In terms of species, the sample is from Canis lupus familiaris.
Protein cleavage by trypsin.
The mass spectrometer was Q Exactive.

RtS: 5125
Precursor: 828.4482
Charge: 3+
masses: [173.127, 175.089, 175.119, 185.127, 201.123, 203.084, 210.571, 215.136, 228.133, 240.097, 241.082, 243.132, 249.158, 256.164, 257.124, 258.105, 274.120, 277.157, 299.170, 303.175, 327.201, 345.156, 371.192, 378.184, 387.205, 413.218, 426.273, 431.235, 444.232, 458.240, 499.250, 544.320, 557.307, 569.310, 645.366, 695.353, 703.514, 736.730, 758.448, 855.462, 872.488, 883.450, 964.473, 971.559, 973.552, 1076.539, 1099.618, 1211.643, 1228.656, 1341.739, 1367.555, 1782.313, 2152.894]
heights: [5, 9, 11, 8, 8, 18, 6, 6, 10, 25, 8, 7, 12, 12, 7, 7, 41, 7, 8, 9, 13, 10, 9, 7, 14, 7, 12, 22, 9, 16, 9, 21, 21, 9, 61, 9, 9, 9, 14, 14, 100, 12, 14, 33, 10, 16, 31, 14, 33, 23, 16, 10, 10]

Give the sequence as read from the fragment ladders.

The neutral mass of the precursor (m/z 828.4482, 3+) is 2482.323 Da.

With water plus a proton (19.018) as the starting point, the y ladder from the C-terminus reads:
y1 175.119: +156.101 = R
y2 303.175: +128.056 = Q
y3 431.235: +128.060 = Q
y4 544.320: +113.085 = L/I
y5 645.366: +101.046 = T
y6 758.448: +113.082 = L/I
y7 872.488: +114.040 = N
y8 971.559: +99.071 = V
y9 1099.618: +128.059 = Q
y10 1228.656: +129.038 = E
y11 1341.739: +113.083 = L/I
From the end of the y ladder to the whole peptide (MH+): 1141.59 = a gap, left open

b series, N-terminal residue first, counted from a proton (1.007):
b2 203.084: +202.077 = maybe A + M, or C + V, or D + S, or T + T; order not shown
b3 274.120: +71.036 = A
b4 387.205: +113.085 = L/I
b5 458.240: +71.035 = A
b6 557.307: +99.067 = V

Given the precursor mass, the b ion at 557.307 and the y ion at 1341.739 break bonds that are 585.29 apart: a gap, left open

Reading, N- to C-terminus: {202.077}ALAV{585.29}LEQVNLTLQQR (unresolved stretches are given as masses). I and L are not distinguished.

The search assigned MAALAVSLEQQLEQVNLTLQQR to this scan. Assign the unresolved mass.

Gap 202.077 -> MA (202.078)
Gap 585.29 -> SLEQQ (585.276)
Total: 2482.321 Da calculated, 2482.323 Da from the precursor.

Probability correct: 99%
Fragment assignments: {"SL-CO internal": 173.127, "a2": 175.089, "y1": 175.119, "AL internal": 185.127, "SL internal": 201.123, "b2": 203.084, "LT internal": 215.136, "QV internal": 228.133, "EQ-H2O internal": 240.097, "LE internal": 243.132, "AAL internal": 256.164, "QQ internal": 257.124, "EQ internal": 258.105, "b3": 274.120, "y2": 303.175, "VNL internal": 327.201, "LEQ internal": 371.192, "b4": 387.205, "y3": 431.235, "b5": 458.240, "LEQQ internal": 499.250, "y4": 544.320, "b6": 557.307, "y5": 645.366, "y6": 758.448, "y7-NH3": 855.462, "y7": 872.488, "y8": 971.559, "y9": 1099.618, "y10-NH3": 1211.643, "y10": 1228.656, "y11": 1341.739}